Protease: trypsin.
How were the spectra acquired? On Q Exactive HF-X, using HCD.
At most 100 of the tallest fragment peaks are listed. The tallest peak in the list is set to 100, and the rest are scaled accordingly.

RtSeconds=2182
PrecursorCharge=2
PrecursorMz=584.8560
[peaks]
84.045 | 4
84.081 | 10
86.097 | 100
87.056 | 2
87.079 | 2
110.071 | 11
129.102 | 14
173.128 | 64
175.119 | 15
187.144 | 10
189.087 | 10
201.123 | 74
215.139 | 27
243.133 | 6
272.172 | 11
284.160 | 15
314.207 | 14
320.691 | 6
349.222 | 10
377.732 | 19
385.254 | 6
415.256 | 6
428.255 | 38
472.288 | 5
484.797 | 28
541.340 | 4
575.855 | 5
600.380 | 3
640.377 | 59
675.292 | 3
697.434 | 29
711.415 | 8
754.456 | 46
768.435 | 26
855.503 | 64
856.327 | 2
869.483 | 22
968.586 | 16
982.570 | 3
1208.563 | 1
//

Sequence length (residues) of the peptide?
11 residues.

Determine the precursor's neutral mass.
First m/z − 1.00728, then × 2: 1167.697 Da.

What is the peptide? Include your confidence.
SLITGPSKLPR [99%]

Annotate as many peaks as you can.
y(1) 175.119
y(2) 272.172
y(3) 385.254
y(5) 600.380
y(6) 697.434
y(6)(2+) 349.222
y(7) 754.456
y(7)(2+) 377.732
y(8) 855.503
y(8)(2+) 428.255
y(9) 968.586
y(9)(2+) 484.797
y(10)(2+) 541.340
b(2) 201.123
b(3) 314.207
b(4) 415.256
a(2) 173.128
parent-18(2+) 575.855
int. IT-28 187.144
int. IT 215.139
imm. K-17 84.081
imm. L/I 86.097
Another precursor seems to contribute: STLTGAPAPTVR, 2+, precursor 585.83. Ions: b(2) 189.087, y(4) 472.288, y(6) 640.377, y(7) 711.415, y(8) 768.435, y(9) 869.483, y(10) 982.570